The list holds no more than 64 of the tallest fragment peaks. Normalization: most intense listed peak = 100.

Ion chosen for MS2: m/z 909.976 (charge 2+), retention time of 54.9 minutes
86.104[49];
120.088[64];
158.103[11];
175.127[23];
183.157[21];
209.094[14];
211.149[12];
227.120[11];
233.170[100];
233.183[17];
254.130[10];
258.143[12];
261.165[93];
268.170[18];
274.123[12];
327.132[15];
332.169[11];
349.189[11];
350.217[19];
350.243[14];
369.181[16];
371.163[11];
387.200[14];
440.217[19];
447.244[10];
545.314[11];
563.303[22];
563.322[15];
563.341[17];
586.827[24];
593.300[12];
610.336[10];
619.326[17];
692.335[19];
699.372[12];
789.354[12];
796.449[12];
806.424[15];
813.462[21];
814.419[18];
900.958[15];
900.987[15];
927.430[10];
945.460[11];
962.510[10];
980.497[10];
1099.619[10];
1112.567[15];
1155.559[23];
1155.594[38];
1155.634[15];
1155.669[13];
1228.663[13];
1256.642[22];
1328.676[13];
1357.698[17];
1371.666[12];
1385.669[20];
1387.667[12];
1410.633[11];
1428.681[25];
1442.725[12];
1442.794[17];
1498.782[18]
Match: FLLGSEPLRNETISSR
ID confidence: possible
Other candidates: FLLGSEPLRNETLSSR (possible)
Mass alone cannot separate the I and L versions.
Ion assignments under the best match: 175.127 (y1), 233.170 (a2), 258.143 (internal-LGS), 261.165 (b2), 332.169 (y3-NH3), 349.189 (y3), 371.163 (internal-GSEP), 545.314 (y5-H2O), 563.322 (y5), 586.827 (y10(2+)), 610.336 (internal-PLRNE), 692.335 (y6), 789.354 (y7-NH3), 806.424 (y7), 814.419 (b15-NH3(2+)), 900.987 (precursor-H2O(2+)), 945.460 (y8-NH3), 962.510 (y8), 1155.594 (y10-NH3), 1228.663 (a11), 1256.642 (b11), 1357.698 (b12), 1371.666 (y12-NH3), 1428.681 (y13-NH3)

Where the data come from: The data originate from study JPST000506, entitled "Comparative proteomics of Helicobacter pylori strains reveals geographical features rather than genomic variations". Experimental condition: organism: Helicobacter pylori. Digest: trypsin.